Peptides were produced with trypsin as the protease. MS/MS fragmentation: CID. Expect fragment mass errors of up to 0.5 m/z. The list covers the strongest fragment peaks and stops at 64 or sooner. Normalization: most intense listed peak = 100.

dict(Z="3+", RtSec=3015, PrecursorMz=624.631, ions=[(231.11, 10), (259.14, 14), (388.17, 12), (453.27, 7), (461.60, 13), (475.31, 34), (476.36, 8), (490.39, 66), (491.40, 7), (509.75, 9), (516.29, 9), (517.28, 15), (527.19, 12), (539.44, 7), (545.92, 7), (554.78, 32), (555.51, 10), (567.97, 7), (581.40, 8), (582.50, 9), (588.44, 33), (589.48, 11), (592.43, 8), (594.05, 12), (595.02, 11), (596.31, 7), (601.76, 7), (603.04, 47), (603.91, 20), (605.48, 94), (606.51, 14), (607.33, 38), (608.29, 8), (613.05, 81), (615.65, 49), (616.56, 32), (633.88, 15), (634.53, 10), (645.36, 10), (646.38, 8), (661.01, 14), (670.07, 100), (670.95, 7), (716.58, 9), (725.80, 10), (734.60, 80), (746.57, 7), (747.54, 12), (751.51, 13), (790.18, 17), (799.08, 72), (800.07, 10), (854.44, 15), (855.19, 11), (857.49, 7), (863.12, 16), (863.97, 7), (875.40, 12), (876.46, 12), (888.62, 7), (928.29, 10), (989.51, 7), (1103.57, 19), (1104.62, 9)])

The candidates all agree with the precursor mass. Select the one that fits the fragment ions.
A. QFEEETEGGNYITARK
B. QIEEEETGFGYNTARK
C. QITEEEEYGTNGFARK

It's A: QFEEETEGGNYITARK. Counting the matched b and y ions gives 11 for A, 4 for B and 2 for C.

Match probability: 99%
Fragment ions: 475.31 [y4], 588.44 [y5], 751.51 [y6], 490.39 [y9^2], 554.78 [y10^2], 605.48 [y11^2], 670.07 [y12^2], 734.60 [y13^2], 799.08 [y14^2], 545.92 [y10-H2O^2], 596.31 [y11-H2O^2], 661.01 [y12-H2O^2], 259.14 [b2-NH3], 388.17 [b3-NH3], 516.29 [b4-H2O], 517.28 [b4-NH3], 645.36 [b5-H2O], 875.40 [b7-H2O], 989.51 [b9-H2O], 633.88 [b11-H2O^2], 854.44 [b15-H2O^2], 476.36 [y4 M+1], 589.48 [y5 M+1]